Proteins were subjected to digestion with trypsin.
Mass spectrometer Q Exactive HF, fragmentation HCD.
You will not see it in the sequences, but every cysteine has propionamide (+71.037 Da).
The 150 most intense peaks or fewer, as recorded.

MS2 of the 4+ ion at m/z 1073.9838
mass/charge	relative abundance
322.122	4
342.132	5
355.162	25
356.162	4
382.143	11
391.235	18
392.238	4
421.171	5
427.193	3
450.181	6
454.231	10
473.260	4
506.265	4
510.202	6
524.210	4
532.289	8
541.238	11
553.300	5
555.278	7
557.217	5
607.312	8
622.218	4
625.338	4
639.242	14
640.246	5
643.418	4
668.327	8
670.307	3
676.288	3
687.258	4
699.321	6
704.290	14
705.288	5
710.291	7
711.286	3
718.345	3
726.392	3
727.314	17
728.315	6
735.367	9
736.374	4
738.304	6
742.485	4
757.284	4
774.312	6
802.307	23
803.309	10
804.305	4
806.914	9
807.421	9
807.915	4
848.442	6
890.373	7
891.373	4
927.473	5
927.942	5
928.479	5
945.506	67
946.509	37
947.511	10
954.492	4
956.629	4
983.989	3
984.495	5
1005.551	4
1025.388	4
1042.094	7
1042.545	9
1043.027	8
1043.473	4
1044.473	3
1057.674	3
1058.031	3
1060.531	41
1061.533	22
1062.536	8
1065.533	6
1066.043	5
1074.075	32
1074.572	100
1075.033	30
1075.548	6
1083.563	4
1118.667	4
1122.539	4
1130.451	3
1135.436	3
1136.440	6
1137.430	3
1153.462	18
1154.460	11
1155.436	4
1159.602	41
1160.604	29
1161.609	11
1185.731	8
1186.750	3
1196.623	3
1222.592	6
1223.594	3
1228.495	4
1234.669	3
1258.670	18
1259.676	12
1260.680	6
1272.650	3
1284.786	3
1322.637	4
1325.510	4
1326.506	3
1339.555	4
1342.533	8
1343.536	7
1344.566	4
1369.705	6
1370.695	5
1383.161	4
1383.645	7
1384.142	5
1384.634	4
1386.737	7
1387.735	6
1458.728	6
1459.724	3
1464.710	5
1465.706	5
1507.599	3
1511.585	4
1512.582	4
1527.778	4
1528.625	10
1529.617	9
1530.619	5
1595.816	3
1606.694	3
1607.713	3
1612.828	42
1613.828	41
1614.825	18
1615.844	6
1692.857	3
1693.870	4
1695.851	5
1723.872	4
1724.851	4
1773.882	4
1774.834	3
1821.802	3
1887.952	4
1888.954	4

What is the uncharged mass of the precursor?
4291.906 Da; that is (m/z − 1.00728) times 4.

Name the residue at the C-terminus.
Lysine, symbol K.

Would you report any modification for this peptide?
Yes, namely oxidation on M1.

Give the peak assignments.
391.235 y3 +PFK, 506.265 y4 +D, 607.312 y5 +T, 735.367 y6 +Q, 848.442 y7 +I, 945.506 y8 +P, 473.260 y8²⁺, 1060.531 y9 +D, 1159.602 y10 +V, 1258.670 y11 +V, 1386.737 y12 +Q, 1612.828 y14 +PE, 806.914 y14²⁺, 1887.952 y16 +FQ, 1383.161 y23²⁺, 382.143 b3 +M[Oxidation]AY, 510.202 b4 +Q, 639.242 b5 +E, 802.307 b6 +Y, 1228.495 b10, 1342.533 b11 +N, 1528.625 b12 +W, 718.345 y6-NH3, 1369.705 y12-NH3, 1595.816 y14-NH3, 1723.872 y15-NH3, 622.218 b5-NH3, 1325.510 b11-NH3, 1511.585 b12-NH3, 774.312 a6, 322.122 int(FC), 342.132 int(PED), 355.162 int(QPE), 421.171 int(YQE), 427.193 int(PNSQ), 450.181 int(CFQ), 454.231 int(PEQV), 541.238 int(PNSQN), 553.300 int(PEQVV), 555.278 int(PIQTD), 557.217 int(PEDTN), 668.327 int(PEQVVD), 704.290 int(PEDTNF), 727.314 int(PNSQNW), 356.162 int(QPE) iso1, 392.238 y3 iso1, 640.246 b5 iso1, 705.288 int(PEDTNF) iso1, 728.315 int(PNSQNW) iso1, 736.374 y6 iso1, 803.309 b6 iso1, 804.305 b6 iso2, 807.421 y14²⁺ iso1, 946.509 y8 iso1, 947.511 y8 iso2, 1061.533 y9 iso1, 1062.536 y9 iso2, 1160.604 y10 iso1, 1161.609 y10 iso2, 1259.676 y11 iso1, 1260.680 y11 iso2, 1326.506 b11-NH3 iso1, 1343.536 b11 iso1, 1387.735 y12 iso1, 1512.582 b12-NH3 iso1, 1529.617 b12 iso1, 1530.619 b12 iso2, 1613.828 y14 iso1, 1614.825 y14 iso2, 1888.954 y16 iso1

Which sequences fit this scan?
M[Oxidation]AYQEYPNSQNWPEDTNFCFQPEQVVDPIQTDPFK (very high, 99%)